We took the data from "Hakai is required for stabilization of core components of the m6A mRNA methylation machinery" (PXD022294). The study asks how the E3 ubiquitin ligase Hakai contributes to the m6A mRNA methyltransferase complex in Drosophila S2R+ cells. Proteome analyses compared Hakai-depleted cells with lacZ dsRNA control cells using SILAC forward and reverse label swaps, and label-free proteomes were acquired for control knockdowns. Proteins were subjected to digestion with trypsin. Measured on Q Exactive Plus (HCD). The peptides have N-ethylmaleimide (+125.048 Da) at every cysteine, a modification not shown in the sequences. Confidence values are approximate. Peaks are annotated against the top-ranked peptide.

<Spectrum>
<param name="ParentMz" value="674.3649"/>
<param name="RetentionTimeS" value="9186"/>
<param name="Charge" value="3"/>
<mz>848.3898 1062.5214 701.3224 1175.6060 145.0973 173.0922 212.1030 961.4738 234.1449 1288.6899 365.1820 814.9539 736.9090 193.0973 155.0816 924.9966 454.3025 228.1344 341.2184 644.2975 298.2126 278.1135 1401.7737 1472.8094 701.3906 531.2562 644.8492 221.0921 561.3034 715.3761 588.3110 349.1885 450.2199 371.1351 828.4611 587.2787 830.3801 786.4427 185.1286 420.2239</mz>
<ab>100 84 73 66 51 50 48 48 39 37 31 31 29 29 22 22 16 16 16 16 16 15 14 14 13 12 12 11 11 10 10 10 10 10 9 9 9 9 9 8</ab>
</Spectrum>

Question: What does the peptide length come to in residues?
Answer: 20 residues.

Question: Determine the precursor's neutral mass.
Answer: Multiplying (m/z − 1.00728) by 3 gives a neutral mass of 2020.073 Da.

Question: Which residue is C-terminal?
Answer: Lysine [K].

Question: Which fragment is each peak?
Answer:
234.1449	y2 +SK
450.2199	y4 +TD
587.2787	y5 +H
644.2975	y6 +G
701.3224	y7 +G
848.3898	y8 +F
961.4738	y9 +L
1062.5214	y10 +T
1175.6060	y11 +L
588.3110	y11²⁺
1288.6899	y12 +L
644.8492	y12²⁺
1401.7737	y13 +L
701.3906	y13²⁺
1472.8094	y14 +A
736.9090	y14²⁺
814.9539	y16²⁺ +GV
924.9966	y18²⁺ +GY
173.0922	b2 +AT
830.3801	y8-H2O
155.0816	b2-H2O
212.1030	b3-H2O
531.2562	b6-H2O
715.3761	b8-H2O
828.4611	b9-H2O
145.0973	a2
185.1286	int AL
193.0973	int GY-CO
221.0921	int GY
228.1344	int GVA
278.1135	int GYG
298.2126	int ALL
341.2184	int GVAL

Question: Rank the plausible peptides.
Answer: ATGYGVALLLTLFGGHTDSK
Posterior probability: 0.99
Close rivals: none

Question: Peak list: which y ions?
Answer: y2, y4, y5, y6, y7, y8, y9, y10, y11, y12, y13, y14, y16 and y18.